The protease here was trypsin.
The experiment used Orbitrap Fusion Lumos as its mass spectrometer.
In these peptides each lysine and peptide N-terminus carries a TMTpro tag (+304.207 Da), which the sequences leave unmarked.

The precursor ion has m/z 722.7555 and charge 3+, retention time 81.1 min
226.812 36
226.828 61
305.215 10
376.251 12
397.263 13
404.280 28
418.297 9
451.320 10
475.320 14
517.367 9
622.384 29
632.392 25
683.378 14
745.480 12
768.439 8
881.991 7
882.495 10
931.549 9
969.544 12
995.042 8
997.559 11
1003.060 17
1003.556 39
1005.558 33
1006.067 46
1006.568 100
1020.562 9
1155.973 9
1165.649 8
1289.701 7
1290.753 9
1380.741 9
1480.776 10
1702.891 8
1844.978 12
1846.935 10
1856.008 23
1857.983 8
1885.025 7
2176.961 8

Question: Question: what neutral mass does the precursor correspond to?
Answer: 2165.245 Da, i.e. (m/z − 1.00728) × 3.

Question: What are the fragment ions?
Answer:
y1 +K	451.320
y4²⁺ +RVS	397.263
y13²⁺	881.991
b1 +V	404.280
b2 +I	517.367
b3 +D	632.392
b4 +I	745.480
b5 +W	931.549
y6-NH3	1005.558
whole tag	305.215
y13²⁺ isotope	882.495

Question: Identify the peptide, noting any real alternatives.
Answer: VIDIWAAANDRVSK - 0.99